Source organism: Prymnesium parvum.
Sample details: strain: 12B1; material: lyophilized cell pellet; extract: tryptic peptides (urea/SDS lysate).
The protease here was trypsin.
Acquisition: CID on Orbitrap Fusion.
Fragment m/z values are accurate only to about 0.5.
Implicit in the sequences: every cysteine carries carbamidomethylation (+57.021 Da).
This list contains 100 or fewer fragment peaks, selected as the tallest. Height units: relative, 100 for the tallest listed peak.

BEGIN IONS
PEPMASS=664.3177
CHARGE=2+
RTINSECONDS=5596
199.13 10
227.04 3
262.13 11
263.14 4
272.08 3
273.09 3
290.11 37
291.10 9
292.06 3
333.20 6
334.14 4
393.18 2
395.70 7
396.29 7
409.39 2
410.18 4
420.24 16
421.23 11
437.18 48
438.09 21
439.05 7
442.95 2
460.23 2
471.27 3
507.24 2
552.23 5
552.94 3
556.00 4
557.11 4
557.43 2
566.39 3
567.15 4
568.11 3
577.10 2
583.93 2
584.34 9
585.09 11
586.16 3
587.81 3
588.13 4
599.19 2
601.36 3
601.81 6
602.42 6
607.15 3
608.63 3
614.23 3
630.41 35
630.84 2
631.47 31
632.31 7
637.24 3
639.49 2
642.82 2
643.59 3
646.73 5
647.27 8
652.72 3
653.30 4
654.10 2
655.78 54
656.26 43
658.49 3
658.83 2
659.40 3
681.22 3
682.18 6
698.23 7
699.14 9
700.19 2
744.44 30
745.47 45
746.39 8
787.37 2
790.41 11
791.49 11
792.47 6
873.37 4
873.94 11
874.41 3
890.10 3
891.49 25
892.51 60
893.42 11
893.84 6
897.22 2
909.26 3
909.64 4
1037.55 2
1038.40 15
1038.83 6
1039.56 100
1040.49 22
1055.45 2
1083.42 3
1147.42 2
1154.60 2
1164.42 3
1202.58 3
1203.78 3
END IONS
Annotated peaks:
- 333.20: y3
- 420.24: y4
- 630.41: y6
- 744.44: y7
- 891.49: y8
- 1038.40: y9
- 290.11: b2
- 437.18: b3
- 698.23: b5
- 272.08: b2-H2O
- 681.22: b5-NH3
- 1164.42: b10-NH3
- 262.13: a2
- 584.34: b4 or y10++
- 655.78: precursor-H2O++
- 656.26: precursor-NH3++
Candidate: CEFFNPLSSVK, confident, 99%
Mass error: -5.3 ppm
Intensity explained: 36%
Cleavages seen: 6 of 10
Organism: Prymnesium parvum
Stretches of unproven order: C1-E2, P6-L7, S9-K11